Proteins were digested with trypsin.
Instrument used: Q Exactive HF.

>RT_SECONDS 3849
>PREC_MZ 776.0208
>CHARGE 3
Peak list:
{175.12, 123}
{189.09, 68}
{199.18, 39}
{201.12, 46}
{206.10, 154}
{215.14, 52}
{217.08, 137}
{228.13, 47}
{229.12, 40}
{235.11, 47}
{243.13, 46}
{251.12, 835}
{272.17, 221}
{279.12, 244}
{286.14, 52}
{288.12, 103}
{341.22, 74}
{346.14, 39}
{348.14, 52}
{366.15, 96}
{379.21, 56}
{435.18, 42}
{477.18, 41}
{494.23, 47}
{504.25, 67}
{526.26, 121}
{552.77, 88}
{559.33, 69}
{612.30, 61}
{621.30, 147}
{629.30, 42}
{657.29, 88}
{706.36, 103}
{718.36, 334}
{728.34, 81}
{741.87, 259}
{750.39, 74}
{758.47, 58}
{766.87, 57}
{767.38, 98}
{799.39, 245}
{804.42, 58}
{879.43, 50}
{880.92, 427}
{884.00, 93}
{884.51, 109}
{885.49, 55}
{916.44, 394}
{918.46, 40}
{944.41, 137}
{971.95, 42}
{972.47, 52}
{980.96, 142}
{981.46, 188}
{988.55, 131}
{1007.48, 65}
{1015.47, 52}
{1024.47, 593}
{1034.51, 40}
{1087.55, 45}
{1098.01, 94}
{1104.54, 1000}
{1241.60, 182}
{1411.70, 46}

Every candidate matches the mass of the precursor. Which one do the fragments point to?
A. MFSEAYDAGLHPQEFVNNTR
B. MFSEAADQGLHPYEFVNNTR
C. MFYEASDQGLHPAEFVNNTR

Choice A, MFSEAYDAGLHPQEFVNNTR.

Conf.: 0.99
Peaks accounted for: 175.12 (y1), 189.09 (internal-SE-CO), 217.08 (internal-SE), 235.11 (internal-FS), 251.12 (a2), 279.12 (b2), 288.12 (internal-SEA), 348.14 (b3-H2O), 366.15 (b3), 379.21 (internal-AGLH), 435.18 (internal-FSEA), 477.18 (b4-H2O), 504.25 (y4), 552.77 (y9 2+), 612.30 (y10-H2O 2+), 621.30 (y10 2+), 706.36 (y12 2+), 741.87 (y13 2+), 750.39 (y6), 799.39 (y14 2+), 879.43 (y7), 880.92 (y15 2+), 916.44 (y16 2+), 971.95 (y17-H2O 2+), 980.96 (y17 2+), 981.46 (y17 2+ isotope), 1007.48 (y8), 1015.47 (y18-H2O 2+), 1024.47 (y18 2+), 1098.01 (y19 2+), 1104.54 (y9), 1241.60 (y10), 1411.70 (y12)